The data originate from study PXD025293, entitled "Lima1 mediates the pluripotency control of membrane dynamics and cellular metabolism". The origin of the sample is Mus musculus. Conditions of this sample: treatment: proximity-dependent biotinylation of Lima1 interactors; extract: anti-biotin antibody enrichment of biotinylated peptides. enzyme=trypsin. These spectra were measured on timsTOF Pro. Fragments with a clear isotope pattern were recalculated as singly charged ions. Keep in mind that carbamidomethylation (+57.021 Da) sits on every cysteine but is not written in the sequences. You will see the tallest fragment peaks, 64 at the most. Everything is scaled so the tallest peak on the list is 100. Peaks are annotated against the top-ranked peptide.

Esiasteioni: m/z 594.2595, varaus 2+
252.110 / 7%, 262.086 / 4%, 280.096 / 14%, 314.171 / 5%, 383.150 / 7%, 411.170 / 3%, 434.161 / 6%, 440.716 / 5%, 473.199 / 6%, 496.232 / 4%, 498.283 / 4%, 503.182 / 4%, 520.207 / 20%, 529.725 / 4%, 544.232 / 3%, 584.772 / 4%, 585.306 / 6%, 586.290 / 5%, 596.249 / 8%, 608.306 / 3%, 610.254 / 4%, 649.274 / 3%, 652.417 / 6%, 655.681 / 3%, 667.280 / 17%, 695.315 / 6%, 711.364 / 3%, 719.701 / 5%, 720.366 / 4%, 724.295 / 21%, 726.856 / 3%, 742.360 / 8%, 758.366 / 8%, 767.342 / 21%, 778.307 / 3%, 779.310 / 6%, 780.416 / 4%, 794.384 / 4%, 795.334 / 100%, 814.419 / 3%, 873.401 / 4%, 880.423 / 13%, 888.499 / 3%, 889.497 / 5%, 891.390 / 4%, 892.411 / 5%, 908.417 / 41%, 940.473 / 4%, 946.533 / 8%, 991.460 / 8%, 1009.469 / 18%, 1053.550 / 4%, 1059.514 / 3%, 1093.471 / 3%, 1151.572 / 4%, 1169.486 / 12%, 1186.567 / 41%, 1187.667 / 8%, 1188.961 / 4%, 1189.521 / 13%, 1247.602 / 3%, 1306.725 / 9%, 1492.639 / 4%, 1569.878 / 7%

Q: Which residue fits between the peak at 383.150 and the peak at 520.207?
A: The peaks are 137.057 apart, matching histidine (H) with residue mass 137.059.

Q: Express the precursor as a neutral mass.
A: 1186.504 Da, which is the difference m/z − 1.00728 multiplied by 2.

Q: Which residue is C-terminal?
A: C = cysteine.

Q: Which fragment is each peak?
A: 795.334 b7, 908.417 b8, 724.295 b6, 767.342 a7, 520.207 b4, 1009.469 b9, 667.280 b5, 280.096 y2, 880.423 a8, 991.460 b9-H2O, 383.150 b3, 252.110 b2, 473.199 int(MHFG), 496.232 b9-H2O^2, 503.182 b4-NH3, 891.390 b8-NH3, 262.086 y2-H2O, 778.307 b7-NH3

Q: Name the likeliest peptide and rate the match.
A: NHMHFGAITC
Chance of being right: 99%

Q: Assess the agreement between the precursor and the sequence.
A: Theory gives m/z 594.2579; the error is then +2.7 ppm.